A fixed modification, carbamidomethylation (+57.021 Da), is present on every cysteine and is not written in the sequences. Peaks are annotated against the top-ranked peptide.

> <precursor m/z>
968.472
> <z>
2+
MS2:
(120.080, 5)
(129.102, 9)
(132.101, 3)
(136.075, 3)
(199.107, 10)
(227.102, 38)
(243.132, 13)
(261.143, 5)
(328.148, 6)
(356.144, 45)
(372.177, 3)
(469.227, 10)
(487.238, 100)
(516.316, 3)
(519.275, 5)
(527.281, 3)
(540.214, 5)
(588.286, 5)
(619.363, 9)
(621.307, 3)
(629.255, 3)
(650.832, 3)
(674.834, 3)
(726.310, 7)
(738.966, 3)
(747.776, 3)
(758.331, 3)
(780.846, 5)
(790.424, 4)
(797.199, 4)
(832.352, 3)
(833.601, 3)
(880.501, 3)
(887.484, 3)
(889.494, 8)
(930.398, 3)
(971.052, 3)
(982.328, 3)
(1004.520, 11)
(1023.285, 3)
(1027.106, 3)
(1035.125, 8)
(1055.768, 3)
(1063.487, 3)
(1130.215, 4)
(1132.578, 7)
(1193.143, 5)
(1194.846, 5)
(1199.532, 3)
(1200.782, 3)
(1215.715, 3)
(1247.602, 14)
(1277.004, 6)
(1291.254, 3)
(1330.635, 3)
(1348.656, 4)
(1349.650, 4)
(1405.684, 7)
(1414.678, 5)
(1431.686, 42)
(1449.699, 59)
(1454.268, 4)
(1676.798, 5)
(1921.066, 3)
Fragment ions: {"120.080": "immonium F", "132.101": "y1", "199.107": "int TP", "227.102": "int PE", "243.132": "y2-H2O", "261.143": "y2", "328.148": "int TPE", "356.144": "int PEE", "372.177": "y3-H2O", "469.227": "y4-H2O", "487.238": "y4", "588.286": "y5", "619.363": "b5", "674.834": "b13++", "790.424": "b7", "889.494": "b8", "1004.520": "b9", "1132.578": "b11", "1247.602": "b12", "1330.635": "b13-H2O", "1348.656": "b13", "1349.650": "b13 13C", "1431.686": "b14-H2O", "1449.699": "b14", "1676.798": "y16"}
Best match: MKIFVGNVDGADTTPEEL
Chance of being right: 0.99
Modified residues: none
Monoisotopic mass: 1934.9295 Da
Matched intensity: 73%
Bond coverage: 11 of 17
Neutral mass: 1934.929 Da

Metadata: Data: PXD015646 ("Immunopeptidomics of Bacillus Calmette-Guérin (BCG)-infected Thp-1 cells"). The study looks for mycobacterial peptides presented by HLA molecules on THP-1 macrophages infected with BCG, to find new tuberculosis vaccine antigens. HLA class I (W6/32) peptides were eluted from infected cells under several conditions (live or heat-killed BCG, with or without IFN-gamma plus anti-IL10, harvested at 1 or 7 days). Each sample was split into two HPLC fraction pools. No protease digestion was performed before the peptides were measured. Instrument for these spectra: Orbitrap Fusion Lumos.